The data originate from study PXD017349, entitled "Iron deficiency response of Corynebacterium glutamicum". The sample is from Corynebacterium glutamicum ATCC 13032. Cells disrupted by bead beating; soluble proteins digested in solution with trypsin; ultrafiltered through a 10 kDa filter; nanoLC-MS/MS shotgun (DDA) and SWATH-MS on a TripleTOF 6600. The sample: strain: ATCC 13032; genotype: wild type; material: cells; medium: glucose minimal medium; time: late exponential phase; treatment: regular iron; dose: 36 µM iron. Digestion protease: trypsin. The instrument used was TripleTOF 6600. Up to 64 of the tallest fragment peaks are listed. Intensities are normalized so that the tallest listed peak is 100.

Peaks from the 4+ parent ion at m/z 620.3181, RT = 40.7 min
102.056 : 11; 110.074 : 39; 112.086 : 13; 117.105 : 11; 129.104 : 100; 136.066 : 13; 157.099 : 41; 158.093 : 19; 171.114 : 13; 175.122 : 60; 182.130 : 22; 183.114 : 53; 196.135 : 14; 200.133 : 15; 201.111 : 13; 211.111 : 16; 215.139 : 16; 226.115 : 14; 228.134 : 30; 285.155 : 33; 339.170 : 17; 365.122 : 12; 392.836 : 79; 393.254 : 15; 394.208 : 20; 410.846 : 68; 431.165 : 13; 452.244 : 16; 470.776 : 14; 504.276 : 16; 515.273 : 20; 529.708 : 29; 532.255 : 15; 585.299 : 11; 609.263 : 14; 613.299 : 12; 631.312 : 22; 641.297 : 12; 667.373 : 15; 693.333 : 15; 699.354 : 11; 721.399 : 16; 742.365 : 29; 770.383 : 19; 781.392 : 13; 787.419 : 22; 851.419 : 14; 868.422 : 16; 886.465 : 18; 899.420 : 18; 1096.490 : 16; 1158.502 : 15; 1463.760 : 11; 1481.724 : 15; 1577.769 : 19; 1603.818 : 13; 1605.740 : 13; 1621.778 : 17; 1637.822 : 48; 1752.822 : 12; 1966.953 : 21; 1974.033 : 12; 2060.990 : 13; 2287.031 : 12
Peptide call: GVQVQLTDHGREELERVNNER
Assignment confidence: firm, 99%
Mass error: +2.5 ppm
Intensity explained: 46%
Bond coverage: 10 of 20
Protein: Transcriptional regulators (Cgl2988, Q8NLF4)
Neutral mass: 2477.243 Da
Residues whose order the peaks leave open: G1-V2, V4-Q5, L6-T7, H9-E13, L14-E15, N18-E20
Annotation:
ion	m/z
imm. E	102.056
imm. H	110.074
imm. R-NH3	112.086
a_2	129.104
b_2	157.099
y_1-NH3	158.093
y_1	175.122
int(LT)	215.139
int(VQ)	228.134
b_3	285.155
y_6++	394.208
y_8++	515.273
y_4	532.255
y_5-H2O	613.299
y_5	631.312
y_12-NH3++	742.365
y_6-NH3	770.383
y_6	787.419
y_14-NH3++	868.422
y_7-NH3	899.420
y_13	1637.822
y_14	1752.822
y_16	1966.953